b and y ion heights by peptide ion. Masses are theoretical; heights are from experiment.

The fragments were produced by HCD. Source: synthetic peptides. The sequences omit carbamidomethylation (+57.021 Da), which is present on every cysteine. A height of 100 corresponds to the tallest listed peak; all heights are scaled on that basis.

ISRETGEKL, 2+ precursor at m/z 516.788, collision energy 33
132.102 4 y1
201.123 2 b2
260.197 15 y2
357.224 3 b3
451.241 7 b8 2+
460.246 38 y8 2+
486.267 4 b4
587.315 5 b5
644.336 15 b6
773.379 100 b7
901.474 12 b8
919.484 11 y8

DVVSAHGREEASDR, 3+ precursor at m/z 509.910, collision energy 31
175.119 9 y1
215.103 26 b2
314.171 3 b3
448.215 3 y4
460.215 10 y8 2+
528.745 14 y9 2+
564.263 21 y10 2+
607.779 97 y11 2+
657.313 100 y12 2+

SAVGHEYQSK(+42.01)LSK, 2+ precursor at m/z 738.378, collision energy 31
147.113 23 y1
159.076 25 b2
234.145 67 y2
258.145 21 b3
315.166 3 b4
347.229 34 y3
452.225 33 b5
517.334 16 y4
565.267 6 b10 2+
581.299 94 y9 2+
604.366 30 y5
609.809 100 y10 2+
659.344 76 y11 2+
665.325 3 b12 2+
694.862 15 y12 2+
732.425 24 y6
744.331 22 b7
872.390 39 b8
895.488 79 y7
959.422 18 b9
1024.531 97 y8
1129.527 34 b10
1161.590 21 y9
1218.611 57 y10
1242.611 27 b11
1317.680 9 y11
1329.643 9 b12

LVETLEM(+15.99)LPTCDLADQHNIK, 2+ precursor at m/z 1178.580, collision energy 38
147.113 9 y1
213.160 97 b2
342.202 36 b3
374.240 39 y3
443.250 47 b4
511.299 80 y4
556.334 15 b5
639.357 79 y5
685.377 26 b6
706.335 16 y12 2+
754.384 47 y6
825.421 36 y7
832.412 7 b7
938.505 48 y8
1053.532 9 y9
1213.563 20 y10
1314.611 6 y11
1411.663 100 y12
1524.748 9 y13